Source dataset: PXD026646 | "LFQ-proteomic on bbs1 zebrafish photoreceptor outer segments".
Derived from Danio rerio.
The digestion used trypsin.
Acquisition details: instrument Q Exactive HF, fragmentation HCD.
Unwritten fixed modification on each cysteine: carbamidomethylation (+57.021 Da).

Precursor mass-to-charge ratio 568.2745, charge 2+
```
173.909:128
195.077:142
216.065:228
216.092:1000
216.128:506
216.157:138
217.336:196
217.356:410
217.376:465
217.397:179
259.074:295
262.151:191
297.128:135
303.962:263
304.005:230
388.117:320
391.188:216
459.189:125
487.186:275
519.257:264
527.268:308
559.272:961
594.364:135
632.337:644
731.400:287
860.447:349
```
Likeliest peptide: QM(+15.99)EVLQESR
Assignment confidence: firm, 99%
Modifications: oxidation on M2
Elemental formula: C45H78N14O18S
Theoretical neutral mass: 1134.5339 Da
Precursor mass error: +0.5 ppm
Intensity explained: 45%
Measured neutral mass: 1134.534 Da
Labelled peaks: b2-NH3 = 259.074, y2 = 262.151, b3-NH3 = 388.117, y3 = 391.188, b4-NH3 = 487.186, y4 = 519.257, p-H2O++ = 559.272, y5 = 632.337, y6 = 731.400, y7 = 860.447